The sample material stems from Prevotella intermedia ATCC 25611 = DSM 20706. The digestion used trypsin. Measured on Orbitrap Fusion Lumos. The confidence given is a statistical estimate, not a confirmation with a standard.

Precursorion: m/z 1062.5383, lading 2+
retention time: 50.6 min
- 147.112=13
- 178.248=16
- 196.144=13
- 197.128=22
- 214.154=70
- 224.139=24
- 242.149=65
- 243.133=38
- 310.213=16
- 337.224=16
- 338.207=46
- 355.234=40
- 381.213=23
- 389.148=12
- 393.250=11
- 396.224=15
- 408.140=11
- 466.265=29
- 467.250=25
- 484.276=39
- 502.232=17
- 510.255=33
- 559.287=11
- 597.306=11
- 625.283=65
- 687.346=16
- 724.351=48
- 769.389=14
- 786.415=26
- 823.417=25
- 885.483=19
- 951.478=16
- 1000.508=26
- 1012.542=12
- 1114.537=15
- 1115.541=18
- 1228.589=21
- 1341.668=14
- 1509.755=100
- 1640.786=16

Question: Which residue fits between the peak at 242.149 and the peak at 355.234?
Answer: The distance between the peaks is 113.085, which fits the residue mass of leucine or isoleucine (L/I), 113.084.

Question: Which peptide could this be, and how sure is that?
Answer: QLIEMPALNYQVVN[+0.9840]EYAK (prob. 0.99)

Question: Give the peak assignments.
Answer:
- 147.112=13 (y1)
- 178.248=16 (?)
- 196.144=13 (?)
- 197.128=22 (?)
- 214.154=70 (a2)
- 224.139=24 (b2-H2O)
- 242.149=65 (b2)
- 243.133=38 (int(IE))
- 310.213=16 (?)
- 337.224=16 (b3-H2O)
- 338.207=46 (b3-NH3)
- 355.234=40 (b3)
- 381.213=23 (y3)
- 389.148=12 (?)
- 393.250=11 (?)
- 396.224=15 (int(PALN))
- 408.140=11 (int(N[+0.9840]EY))
- 466.265=29 (b4-H2O)
- 467.250=25 (b4-NH3)
- 484.276=39 (b4)
- 502.232=17 (?)
- 510.255=33 (y4)
- 559.287=11 (int(PALNY))
- 597.306=11 (b5-H2O)
- 625.283=65 (y5)
- 687.346=16 (int(PALNYQ))
- 724.351=48 (y6)
- 769.389=14 (?)
- 786.415=26 (?)
- 823.417=25 (y7)
- 885.483=19 (?)
- 951.478=16 (y8)
- 1000.508=26 (?)
- 1012.542=12 (?)
- 1114.537=15 (y9)
- 1115.541=18 (y9 13C)
- 1228.589=21 (y10)
- 1341.668=14 (y11)
- 1509.755=100 (y13)
- 1640.786=16 (y14)

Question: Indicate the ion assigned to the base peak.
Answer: The m/z 1509.755 peak is y13, meaning the last 13 residues (PALNYQVVNEYAK), charge 1+.

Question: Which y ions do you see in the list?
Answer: y1, y3, y4, y5, y6, y7, y8, y9, y10, y11, y13 and y14.

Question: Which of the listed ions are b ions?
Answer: b2, b3 and b4.